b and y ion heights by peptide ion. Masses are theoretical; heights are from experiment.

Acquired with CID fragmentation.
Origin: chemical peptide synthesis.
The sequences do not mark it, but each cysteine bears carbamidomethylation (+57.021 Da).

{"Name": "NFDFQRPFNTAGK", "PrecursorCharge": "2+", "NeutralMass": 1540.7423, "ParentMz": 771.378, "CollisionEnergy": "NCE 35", "peaks": [[262.119,0.113,"b(2)"],[275.171,0.070,"y(3)"],[376.219,0.113,"y(4)"],[377.146,0.141,"b(3)"],[404.690,0.014,"b(6)++"],[490.262,0.085,"y(5)"],[509.775,0.028,"y(9)++"],[524.214,0.070,"b(4)"],[526.751,0.056,"b(8)++"],[583.773,1.000,"b(9)++"],[634.296,0.085,"b(10)++"],[637.330,0.211,"y(6)"],[640.823,0.338,"y(11)++"],[652.273,0.113,"b(5)"],[669.815,0.056,"b(11)++"],[698.326,0.070,"b(12)++"],[714.357,0.282,"y(12)++"],[734.383,0.563,"y(7)"],[808.374,0.479,"b(6)"],[890.484,0.239,"y(8)"],[905.426,0.042,"b(7)"],[1018.543,0.127,"y(9)"],[1052.495,0.141,"b(8)"],[1165.611,0.141,"y(10)"],[1166.538,0.239,"b(9)"],[1267.585,0.197,"b(10)"],[1280.638,0.155,"y(11)"],[1338.623,0.324,"b(11)"],[1395.644,0.127,"b(12)"]]}

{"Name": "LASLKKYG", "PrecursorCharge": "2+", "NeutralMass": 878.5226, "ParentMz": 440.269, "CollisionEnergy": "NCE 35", "peaks": [[185.128,0.210,"b(2)"],[239.103,0.090,"y(2)"],[257.173,0.010,"b(5)++"],[272.160,0.050,"b(3)"],[348.208,1.000,"y(6)++"],[367.198,0.170,"y(3)"],[383.727,0.300,"y(7)++"],[385.245,0.030,"b(4)"],[402.753,0.180,"b(7)++"],[495.293,0.140,"y(4)"],[513.340,0.020,"b(5)"],[608.377,0.090,"y(5)"],[641.434,0.110,"b(6)"],[695.409,0.690,"y(6)"],[766.446,0.070,"y(7)"]]}

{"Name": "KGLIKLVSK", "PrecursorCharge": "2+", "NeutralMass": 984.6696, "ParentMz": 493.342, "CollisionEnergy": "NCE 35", "peaks": [[147.113,0.091,"y(1)"],[234.145,0.136,"y(2)"],[270.697,0.091,"b(5)++"],[299.208,0.159,"b(3)"],[333.213,0.091,"y(3)"],[344.242,0.045,"y(6)++"],[376.773,0.045,"b(7)++"],[400.784,0.068,"y(7)++"],[412.292,0.250,"b(4)"],[420.289,0.205,"b(8)++"],[429.295,0.727,"y(8)++"],[446.297,0.205,"y(4)"],[540.387,0.091,"b(5)"],[574.392,0.364,"y(5)"],[653.471,0.114,"b(6)"],[687.476,0.409,"y(6)"],[752.539,0.295,"b(7)"],[800.560,0.091,"y(7)"],[839.571,0.545,"b(8)"],[857.582,1.000,"y(8)"]]}